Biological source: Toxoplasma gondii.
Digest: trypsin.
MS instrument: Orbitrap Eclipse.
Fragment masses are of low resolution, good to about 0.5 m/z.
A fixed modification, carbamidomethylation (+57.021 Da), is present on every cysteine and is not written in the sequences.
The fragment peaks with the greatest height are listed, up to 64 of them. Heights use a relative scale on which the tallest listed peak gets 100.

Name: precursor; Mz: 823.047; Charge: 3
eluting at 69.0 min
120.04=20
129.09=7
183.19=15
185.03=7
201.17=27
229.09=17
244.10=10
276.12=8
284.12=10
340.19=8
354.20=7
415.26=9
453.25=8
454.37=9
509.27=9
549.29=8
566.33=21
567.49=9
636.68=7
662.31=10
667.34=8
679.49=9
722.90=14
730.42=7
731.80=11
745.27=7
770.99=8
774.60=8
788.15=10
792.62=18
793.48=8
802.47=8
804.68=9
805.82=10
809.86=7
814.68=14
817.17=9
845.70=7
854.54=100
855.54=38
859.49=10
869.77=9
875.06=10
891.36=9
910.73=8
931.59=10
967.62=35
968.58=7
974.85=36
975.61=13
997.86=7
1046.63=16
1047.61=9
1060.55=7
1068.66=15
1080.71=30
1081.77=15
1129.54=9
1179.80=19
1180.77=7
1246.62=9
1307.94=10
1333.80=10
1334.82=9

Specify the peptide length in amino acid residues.
Residues: 23.

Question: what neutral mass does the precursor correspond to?
Take the m/z, subtract 1.00728, multiply what remains by 3, and you get 2466.119 Da.

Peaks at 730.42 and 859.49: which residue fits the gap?
The spacing of 129.07 matches glutamate (E), whose residue mass is 129.04.

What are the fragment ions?
immonium F = 120.04, y1-H2O = 129.09, a2 = 201.17, b2 = 229.09, y2 = 284.12, b4-H2O = 415.26, y4 = 454.37, y13^2 = 667.34, b7 = 730.42, y14^2 = 731.80, p-H2O^3 = 817.17, b8 = 859.49, y16^2 = 869.77, y9 = 931.59, y18^2 = 974.85, y10 or y20^2 = 1046.63, y12 = 1246.62, y13 = 1333.80, y13 13C = 1334.82

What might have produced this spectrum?
EVFGSPLEFQSAEDSTDSSGLHK - near certain, 99%

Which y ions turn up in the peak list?
y2, y4, y9, y12, y13, y14, y16 and y18.

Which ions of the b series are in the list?
b2, b7 and b8.

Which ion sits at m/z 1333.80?
m/z 1333.80 is assigned as y13, that is, the last 13 residues (SAEDSTDSSGLHK), charge 1+.